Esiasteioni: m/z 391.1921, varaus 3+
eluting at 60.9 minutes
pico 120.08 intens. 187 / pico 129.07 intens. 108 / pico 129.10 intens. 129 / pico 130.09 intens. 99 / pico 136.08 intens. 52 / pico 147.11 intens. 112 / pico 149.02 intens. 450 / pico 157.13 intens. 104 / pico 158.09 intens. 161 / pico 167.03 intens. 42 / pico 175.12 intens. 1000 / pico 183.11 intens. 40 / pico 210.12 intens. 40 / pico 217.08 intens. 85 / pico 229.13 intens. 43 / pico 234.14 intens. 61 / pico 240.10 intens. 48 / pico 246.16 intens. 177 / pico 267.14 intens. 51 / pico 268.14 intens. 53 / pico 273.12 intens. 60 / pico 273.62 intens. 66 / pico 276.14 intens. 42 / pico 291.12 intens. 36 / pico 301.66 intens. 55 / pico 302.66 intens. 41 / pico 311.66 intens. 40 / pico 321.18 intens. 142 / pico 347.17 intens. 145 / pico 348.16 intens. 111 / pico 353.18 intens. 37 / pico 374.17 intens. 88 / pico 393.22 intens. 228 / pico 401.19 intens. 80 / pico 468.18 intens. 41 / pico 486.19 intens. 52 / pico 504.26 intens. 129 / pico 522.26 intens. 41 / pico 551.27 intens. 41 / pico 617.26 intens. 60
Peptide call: EQLAIAEFAR + an aluminium ion in place of three protons (+23.958 Da) (site open), 0.90
Source protein: T-complex protein 1 subunit alpha (Tcp1, P11983)
Protein positions: 434-443
Protein's organism: Mus musculus
Assignments: 120.08 imm. F | 158.09 y1-NH3 | 175.12 y1 | 229.13 y2-NH3 | 240.10 b2-H2O | 246.16 y2 | 273.62 y4(2+) | 353.18 b3-H2O | 393.22 y3 | 401.19 y7(2+) | 617.26 y5

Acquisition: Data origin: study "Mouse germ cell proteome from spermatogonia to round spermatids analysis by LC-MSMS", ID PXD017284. Sample organism: Mus musculus. The sample: material: male germ cells; fraction: fraction 1. The proteins had been digested by trypsin. Fragment spectra were generated by HCD and measured on Q Exactive HF.